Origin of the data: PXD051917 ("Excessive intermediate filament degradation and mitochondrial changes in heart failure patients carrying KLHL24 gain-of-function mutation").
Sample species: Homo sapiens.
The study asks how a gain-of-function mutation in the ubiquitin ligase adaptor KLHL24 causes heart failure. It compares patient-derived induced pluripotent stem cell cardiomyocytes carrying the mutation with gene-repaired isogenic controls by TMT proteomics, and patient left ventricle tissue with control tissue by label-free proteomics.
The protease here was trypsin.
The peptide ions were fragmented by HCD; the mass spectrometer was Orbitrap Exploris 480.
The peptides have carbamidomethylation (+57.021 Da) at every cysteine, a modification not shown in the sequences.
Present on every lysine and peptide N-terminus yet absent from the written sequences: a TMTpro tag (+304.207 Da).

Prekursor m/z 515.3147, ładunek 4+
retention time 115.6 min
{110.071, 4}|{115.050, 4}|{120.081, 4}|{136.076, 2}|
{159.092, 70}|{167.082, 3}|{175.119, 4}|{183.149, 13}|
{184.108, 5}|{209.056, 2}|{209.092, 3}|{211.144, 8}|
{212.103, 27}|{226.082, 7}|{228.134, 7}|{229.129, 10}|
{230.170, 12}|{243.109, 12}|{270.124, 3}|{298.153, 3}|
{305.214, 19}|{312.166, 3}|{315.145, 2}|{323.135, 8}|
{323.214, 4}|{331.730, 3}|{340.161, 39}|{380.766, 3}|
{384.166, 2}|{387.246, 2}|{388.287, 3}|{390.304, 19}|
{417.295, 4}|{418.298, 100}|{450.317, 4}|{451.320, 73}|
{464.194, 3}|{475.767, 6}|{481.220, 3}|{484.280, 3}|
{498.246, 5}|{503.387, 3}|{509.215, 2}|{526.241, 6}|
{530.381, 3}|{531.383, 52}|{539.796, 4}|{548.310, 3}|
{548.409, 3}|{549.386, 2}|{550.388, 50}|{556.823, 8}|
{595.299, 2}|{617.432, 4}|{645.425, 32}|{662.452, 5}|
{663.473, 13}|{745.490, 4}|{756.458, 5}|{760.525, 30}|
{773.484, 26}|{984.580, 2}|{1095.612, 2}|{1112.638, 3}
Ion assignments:
451.320	y1 +K
550.388	y2 +V
663.473	y3 +L
760.525	y4 +P
380.766	y4^2
418.298	b1 +L
531.383	b2 +L
645.425	b3 +N
773.484	b4 +Q
984.580	b6 +PN
1112.638	b7 +Q
756.458	b4-NH3
1095.612	b7-NH3
390.304	a1
503.387	a2
617.432	a3
745.490	a4
183.149	int. PL-CO
184.108	int. PN-CO
211.144	int. PL
212.103	int. PN
228.134	int. LN
243.109	int. NQ
315.145	int. QW
340.161	int. NQP
526.241	int. PNQW
159.092	Imm-W
305.214	intact tag
Rank 1: LLNQPNQWPLVK (prob. 0.99)
Molecular formula: C84[13C]14H158N20[15N]4O23 | Precursor error: +0.7 ppm | Intensity explained: 81% | Neutral mass: 2057.230 Da | Residues whose order the peaks leave open: P5-N6